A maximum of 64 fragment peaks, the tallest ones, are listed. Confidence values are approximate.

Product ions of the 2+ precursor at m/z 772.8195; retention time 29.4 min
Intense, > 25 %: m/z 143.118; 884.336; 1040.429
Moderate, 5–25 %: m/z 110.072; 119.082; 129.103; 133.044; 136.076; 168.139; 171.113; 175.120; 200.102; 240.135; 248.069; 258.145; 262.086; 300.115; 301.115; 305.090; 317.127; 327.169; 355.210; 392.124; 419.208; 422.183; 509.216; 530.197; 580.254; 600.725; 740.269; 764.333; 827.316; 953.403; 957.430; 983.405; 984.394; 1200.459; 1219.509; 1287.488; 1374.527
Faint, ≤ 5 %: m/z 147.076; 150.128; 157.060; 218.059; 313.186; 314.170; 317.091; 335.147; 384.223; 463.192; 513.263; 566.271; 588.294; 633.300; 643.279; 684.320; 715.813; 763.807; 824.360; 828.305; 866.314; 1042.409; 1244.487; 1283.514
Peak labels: 133.044 imm. C(cam); 175.120 y(1); 262.086 b(2); 419.208 y(3); 566.271 y(4); 763.807 precursor-18^2+; 824.360 y(7); 953.403 y(8); 1283.514 y(11)
Matches:
1) TC[+57.0215]NSEESGNFPM[+15.9949]R - strong
Elemental formula: C60H93N19O25S2
Precursor mass error: +13.8 ppm
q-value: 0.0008
Source protein: GAS2-like protein 3 (GAS2L3, Q86XJ1)
Protein positions: 94-106
Precursor neutral mass: 1543.624 Da
Order taken from the database: T1-C2, N3-E5, S7-N9, P11-M12

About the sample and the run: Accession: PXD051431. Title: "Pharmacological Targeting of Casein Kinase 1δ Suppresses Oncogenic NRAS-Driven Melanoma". The material is from Homo sapiens. The sample was digested using trypsin. Note that the data were acquired on Q Exactive with HCD fragmentation.